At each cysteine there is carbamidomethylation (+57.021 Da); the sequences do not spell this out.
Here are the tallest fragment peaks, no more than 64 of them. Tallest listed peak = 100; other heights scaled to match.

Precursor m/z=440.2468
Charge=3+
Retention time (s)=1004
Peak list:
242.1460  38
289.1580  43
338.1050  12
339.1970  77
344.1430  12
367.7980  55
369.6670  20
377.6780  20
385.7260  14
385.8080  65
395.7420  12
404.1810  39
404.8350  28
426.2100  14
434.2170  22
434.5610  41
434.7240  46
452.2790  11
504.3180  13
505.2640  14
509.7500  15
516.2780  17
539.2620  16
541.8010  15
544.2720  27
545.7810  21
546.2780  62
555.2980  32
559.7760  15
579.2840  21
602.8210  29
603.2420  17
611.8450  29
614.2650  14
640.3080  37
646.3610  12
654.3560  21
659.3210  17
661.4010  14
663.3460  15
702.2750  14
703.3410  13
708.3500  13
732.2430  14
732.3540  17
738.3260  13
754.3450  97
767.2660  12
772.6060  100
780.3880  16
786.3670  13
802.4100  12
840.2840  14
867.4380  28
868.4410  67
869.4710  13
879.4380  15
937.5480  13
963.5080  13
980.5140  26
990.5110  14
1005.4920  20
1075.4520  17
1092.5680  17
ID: PLQIINHVDNR [high]
Elemental formula: C57H95N19O17; Monoisotopic mass: 1317.7153 Da; Mass error: +2.5 ppm; Backbone bonds with an ion: 6 of 10; From protein: 5'-3' exoribonuclease 1 (PDIGIT_LOCUS2694, A0A9W4U774); Location: 939-949; Observed mass: 1317.719 Da; Residues the ladder does not order: P1-Q3, H7-V8, N10-R11
Peaks accounted for:
289.1580  y2
339.1970  b3
377.6780  y6^2+
404.1810  y3
434.2170  y7^2+
434.5610  precursor-17^3+
452.2790  b4
545.7810  y9-18^2+
546.2780  y9-17^2+
602.8210  y10-17^2+
640.3080  y5
661.4010  b6-18
754.3450  y6
867.4380  y7
980.5140  y8

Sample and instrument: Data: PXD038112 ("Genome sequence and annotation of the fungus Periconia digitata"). Sample species: Periconia digitata. Recorded for this sample: strain: Y3 (CNCM I-4278); material: mycelium. The proteins had been digested by trypsin. Acquisition instrument: timsTOF Pro.